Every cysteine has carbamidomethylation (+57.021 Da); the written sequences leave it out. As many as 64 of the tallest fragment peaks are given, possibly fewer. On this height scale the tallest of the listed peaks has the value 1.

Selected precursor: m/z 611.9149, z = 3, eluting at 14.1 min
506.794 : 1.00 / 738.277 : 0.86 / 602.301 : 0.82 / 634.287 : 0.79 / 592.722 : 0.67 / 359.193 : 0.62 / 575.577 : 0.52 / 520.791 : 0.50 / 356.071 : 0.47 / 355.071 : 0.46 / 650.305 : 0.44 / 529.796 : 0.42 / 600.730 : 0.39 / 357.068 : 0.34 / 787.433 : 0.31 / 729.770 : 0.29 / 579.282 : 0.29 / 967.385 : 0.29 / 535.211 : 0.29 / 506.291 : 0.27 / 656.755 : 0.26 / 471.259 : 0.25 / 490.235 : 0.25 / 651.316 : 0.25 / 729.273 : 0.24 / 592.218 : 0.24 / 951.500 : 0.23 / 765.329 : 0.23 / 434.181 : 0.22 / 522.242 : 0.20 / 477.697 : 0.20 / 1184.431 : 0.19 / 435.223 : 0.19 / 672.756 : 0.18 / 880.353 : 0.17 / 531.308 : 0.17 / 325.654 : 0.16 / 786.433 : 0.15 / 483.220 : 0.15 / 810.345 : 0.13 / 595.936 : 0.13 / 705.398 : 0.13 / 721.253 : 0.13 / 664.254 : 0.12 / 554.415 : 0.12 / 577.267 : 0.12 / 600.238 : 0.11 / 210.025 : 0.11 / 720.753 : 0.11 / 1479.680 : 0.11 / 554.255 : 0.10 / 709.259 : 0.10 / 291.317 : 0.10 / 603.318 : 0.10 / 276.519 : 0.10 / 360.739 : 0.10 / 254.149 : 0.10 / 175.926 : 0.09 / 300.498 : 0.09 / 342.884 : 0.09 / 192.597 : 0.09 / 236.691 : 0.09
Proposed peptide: GHNNVQGCSDMGSMPDK (confidence 99%)
Bonds covered: 9 of 16 | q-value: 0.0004 | Source protein: Putative formate dehydrogenase SAV2309 (SAV2309, Q931G2) | Residues: 585-601
Fragment matches: b6++ at 325.654; y3 at 359.193; b8++ at 434.181; b9++ at 477.697; y4 at 490.235; b5 at 522.242; b10++ at 535.211; y5 at 577.267; b11-NH3++ at 592.218; y11++ at 592.722; b11++ at 600.730; y6 at 634.287; b6 at 650.305; y12++ at 656.755; b13++ at 672.756; b14-H2O++ at 729.273; b14-NH3++ at 729.770; b14++ at 738.277; y7 at 765.329; y8 at 880.353; y9 at 967.385; y11 at 1184.431

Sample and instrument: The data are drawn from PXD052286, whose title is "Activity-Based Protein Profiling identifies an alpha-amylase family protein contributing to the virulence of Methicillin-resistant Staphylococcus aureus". Sampled organism(s): Staphylococcus aureus. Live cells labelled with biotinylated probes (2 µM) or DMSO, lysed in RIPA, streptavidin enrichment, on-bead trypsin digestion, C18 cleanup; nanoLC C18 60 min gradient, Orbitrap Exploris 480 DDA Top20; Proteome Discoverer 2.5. Conditions of this sample: strain: USA300 JE2; material: cells; medium: tryptic soy agar with 100 mM MgCl2; time: 24 h growth; extract: streptavidin enrichment of probe-labelled proteins. Proteolytic enzyme: trypsin. Dissociation method: CID.